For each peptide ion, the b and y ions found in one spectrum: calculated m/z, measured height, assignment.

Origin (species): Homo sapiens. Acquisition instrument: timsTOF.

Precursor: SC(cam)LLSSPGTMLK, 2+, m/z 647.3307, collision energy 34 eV
```
• 361.154 → 220 "b3"
• 391.237 → 89 "y3"
• 474.238 → 209 "b4"
• 561.270 → 305 "b5"
• 646.359 → 567 "y6"
• 733.391 → 266 "y7"
• 820.423 → 999 "y8"
• 933.507 → 163 "y9"
• 1046.591 → 166 "y10"
```

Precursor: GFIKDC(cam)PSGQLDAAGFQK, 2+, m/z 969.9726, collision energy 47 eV
```
• 422.240 → 999 "y3"
• 479.261 → 449 "y4"
• 561.303 → 500 "b5"
• 621.336 → 622 "y6"
• 721.334 → 856 "b6"
• 736.362 → 601 "y7"
• 849.446 → 703 "y8"
• 905.419 → 540 "b8"
• 1034.526 → 459 "y10"
• 1090.499 → 316 "b10"
• 1318.610 → 418 "b12"
• 1389.647 → 224 "b13"
• 1460.684 → 591 "b14"
• 1493.669 → 612 "y14"
```

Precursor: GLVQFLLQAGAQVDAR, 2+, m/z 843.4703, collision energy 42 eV
```
• 545.308 → 295 "b5"
• 658.392 → 248 "b6"
• 716.369 → 537 "y7"
• 771.476 → 577 "b7"
• 787.406 → 342 "y8"
• 915.464 → 999 "y9"
• 970.572 → 127 "b9"
• 1028.548 → 590 "y10"
• 1141.632 → 302 "y11"
```

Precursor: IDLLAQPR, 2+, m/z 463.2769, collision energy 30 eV
```
• 342.202 → 372 "b3"
• 400.230 → 927 "y3"
• 471.267 → 646 "y4"
• 584.352 → 561 "y5"
• 697.436 → 999 "y6"
• 812.462 → 764 "y7"
```